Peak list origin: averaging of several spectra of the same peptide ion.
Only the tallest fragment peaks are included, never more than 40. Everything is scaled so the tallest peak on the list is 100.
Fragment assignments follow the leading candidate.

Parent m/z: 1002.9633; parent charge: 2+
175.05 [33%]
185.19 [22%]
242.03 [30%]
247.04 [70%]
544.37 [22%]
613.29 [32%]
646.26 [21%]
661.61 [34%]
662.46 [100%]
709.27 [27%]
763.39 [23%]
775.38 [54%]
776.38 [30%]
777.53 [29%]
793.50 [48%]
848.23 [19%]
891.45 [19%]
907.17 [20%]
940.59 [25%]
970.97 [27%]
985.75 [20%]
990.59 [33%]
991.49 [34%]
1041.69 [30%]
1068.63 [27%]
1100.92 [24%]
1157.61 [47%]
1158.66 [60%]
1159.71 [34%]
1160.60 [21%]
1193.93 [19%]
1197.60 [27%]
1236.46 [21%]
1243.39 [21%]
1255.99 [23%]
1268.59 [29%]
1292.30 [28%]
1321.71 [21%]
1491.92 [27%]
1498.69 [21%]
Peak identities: 175.05 y1+ | 662.46 y5+ | 793.50 y6+ | 940.59 y7+ | 1068.63 y8+ | 1197.60 y9+ | 1268.59 y10+ | 1498.69 y12+ | 247.04 b2+ | 775.38 y6-H2O+ | 709.27 a6+ | 776.38 y6-H2O+ isotope
First choice: VFIM(+15.99)DDAEQFMPNYLR (confidence 99%)
Chemical formula: C90H133N21O27S2
Share of listed intensity explained: 39%
Backbone bonds with an ion: 9 of 15
Protein: Chaperone protein HtpG (htpG, P0A6Z3)
Position in protein: 304-319

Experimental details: The sample was sourced from Escherichia coli. Fragmentation by HCD. Low-resolution MS/MS; allow 0.5 m/z on fragment masses.